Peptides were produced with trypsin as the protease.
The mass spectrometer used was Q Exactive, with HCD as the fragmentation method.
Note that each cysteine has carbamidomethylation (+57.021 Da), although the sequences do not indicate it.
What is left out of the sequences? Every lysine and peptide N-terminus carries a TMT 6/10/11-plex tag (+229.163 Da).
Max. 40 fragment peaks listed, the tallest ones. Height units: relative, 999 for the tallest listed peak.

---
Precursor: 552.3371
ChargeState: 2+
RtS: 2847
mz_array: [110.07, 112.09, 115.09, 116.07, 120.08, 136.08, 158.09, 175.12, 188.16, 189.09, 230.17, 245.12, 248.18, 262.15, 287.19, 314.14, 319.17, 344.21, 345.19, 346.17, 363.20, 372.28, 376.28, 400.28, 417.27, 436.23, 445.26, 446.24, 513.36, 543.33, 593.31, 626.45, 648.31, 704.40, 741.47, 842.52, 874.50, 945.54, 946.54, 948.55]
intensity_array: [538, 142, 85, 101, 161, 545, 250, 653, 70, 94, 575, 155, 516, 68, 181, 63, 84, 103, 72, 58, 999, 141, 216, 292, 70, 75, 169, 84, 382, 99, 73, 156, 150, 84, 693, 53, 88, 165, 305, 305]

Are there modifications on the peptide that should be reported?
No reportable modification.

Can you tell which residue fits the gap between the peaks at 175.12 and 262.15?
The spacing of 87.03 matches serine (S), whose residue mass is 87.03.

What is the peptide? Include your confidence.
GILLDTSR
ID confidence: 99%

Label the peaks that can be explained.
112.09: R-NH3 immonium; 158.09: y1-NH3; 175.12: y1; 189.09: int(TS); 230.17: tag ion; 245.12: y2-NH3; 262.15: y2; 287.19: b1; 345.19: y3-H2O; 346.17: y3-NH3; 363.20: y3; 372.28: a2; 400.28: b2; 513.36: b3; 543.33: precursor-H2O++; 626.45: b4; 704.40: y6; 741.47: b5; 842.52: b6

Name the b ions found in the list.
b1, b2, b3, b4, b5 and b6.

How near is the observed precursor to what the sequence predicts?
The calculated value is m/z 552.3347, and the resulting error is +4.3 ppm.

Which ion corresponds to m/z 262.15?
What appears at m/z 262.15 is y2, namely the last 2 residues (SR), charge 1+.